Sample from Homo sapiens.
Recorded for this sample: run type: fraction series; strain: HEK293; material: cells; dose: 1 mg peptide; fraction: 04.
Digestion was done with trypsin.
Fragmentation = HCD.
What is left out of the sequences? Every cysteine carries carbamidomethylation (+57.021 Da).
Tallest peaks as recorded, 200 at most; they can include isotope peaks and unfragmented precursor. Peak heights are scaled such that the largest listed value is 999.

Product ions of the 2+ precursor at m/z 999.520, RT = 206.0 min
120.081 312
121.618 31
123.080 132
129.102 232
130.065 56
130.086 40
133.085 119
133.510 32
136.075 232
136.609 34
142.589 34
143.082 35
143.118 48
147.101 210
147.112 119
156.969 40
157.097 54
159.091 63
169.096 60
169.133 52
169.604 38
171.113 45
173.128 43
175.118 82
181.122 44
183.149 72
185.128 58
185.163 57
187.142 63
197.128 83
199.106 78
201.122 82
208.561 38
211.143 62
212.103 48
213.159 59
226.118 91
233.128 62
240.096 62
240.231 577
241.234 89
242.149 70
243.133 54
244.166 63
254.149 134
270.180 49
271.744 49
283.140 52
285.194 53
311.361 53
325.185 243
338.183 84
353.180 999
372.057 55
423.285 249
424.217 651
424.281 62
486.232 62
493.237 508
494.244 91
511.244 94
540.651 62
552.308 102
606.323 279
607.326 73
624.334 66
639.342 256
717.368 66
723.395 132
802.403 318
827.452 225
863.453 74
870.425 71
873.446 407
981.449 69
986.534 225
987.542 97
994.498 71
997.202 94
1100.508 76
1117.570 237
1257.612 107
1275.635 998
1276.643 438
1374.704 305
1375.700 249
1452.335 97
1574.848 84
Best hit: (pyro)-QQLASLVGTMLAYSLTYR
Estimated confidence: 0.99
Share of listed intensity explained: 65% | Bond coverage: 14 of 17 | Species: Homo sapiens | Measured neutral mass: 1997.025 Da
Assigned peaks:
int(VG-CO)	129.102
imm. Y	136.075
int(VG)	157.097
int(SL-CO)	173.128
y1+	175.118
int(LA)	185.128
int(LV-CO)	185.163
int(SL)	201.122
a2+	212.103
int(LV)	213.159
b2+	240.096
int(QL)	242.149
int(LVG)	270.180
a3+	325.185
y2+	338.183
b3+	353.180
b4+	424.217
b5-H2O+	493.237
b5-H2O+ isotope	494.244
b5+	511.244
y4+	552.308
b6-H2O+	606.323
b6-H2O+ isotope	607.326
b6+	624.334
y5+	639.342
b7+	723.395
y6+	802.403
b9-H2O+	863.453
y7+	873.446
y8+	986.534
y8+ isotope	987.542
b10-H2O+	994.498
y9+	1117.570
y11-H2O+	1257.612
y11+	1275.635
y11+ isotope	1276.643
y12+	1374.704
y12+ isotope	1375.700
y14+	1574.848